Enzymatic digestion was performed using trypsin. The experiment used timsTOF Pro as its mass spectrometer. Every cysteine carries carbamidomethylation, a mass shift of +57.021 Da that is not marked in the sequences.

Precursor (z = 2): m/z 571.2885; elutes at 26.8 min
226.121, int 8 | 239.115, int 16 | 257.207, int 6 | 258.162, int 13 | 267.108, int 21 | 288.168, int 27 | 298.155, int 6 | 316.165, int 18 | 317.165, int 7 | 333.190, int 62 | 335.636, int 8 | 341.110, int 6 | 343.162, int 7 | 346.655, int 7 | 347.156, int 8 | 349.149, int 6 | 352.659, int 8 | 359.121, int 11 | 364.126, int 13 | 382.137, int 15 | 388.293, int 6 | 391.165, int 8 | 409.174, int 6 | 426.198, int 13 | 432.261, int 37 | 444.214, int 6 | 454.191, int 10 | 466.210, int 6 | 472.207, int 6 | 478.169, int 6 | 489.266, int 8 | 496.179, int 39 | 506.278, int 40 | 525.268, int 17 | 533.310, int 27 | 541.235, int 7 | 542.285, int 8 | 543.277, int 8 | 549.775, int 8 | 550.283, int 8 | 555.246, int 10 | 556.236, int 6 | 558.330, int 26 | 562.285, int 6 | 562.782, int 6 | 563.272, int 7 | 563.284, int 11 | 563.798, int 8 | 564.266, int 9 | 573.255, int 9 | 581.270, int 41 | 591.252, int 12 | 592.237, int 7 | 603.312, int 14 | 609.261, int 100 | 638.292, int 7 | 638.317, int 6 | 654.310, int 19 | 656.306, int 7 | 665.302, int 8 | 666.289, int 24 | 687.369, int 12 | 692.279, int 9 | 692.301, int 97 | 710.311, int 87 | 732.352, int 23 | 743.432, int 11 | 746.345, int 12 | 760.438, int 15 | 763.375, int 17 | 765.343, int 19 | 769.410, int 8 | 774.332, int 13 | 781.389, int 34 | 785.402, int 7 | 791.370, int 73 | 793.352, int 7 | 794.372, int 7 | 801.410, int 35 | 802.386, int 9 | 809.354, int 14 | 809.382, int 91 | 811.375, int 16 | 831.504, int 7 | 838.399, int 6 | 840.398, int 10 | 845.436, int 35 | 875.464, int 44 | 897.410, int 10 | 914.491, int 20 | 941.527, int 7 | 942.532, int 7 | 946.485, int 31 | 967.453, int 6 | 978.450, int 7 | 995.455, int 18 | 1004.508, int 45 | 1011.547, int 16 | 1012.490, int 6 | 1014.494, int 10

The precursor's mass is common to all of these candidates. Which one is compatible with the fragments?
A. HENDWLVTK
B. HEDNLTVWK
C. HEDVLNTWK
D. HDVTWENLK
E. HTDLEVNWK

B - HEDNLTVWK. b and y ions that find a matching peak: 5 for A, 13 for B, 8 for C, 2 for D and 5 for E.

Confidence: 99%
Labelled peaks: a2 (239.12); b2 (267.11); y2-NH3 (316.17); y2 (333.19); internal-EDN-H2O (341.11); internal-DNL (343.16); b6-H2O²⁺ (346.66); internal-EDN (359.12); b3-H2O (364.13); b3 (382.14); y3 (432.26); internal-EDNL (472.21); b4-H2O (478.17); b4 (496.18); y4 (533.31); p-H2O²⁺ (562.29); p-H2O²⁺ iso1 (562.78); a5 (581.27); b5-H2O (591.25); b5-NH3 (592.24); b5 (609.26); b6-H2O (692.30); b6 (710.31); y6 (760.44); a7 (781.39); b7-H2O (791.37); b7 (809.38); y7 (875.46); b8 (995.46); y8 (1004.51)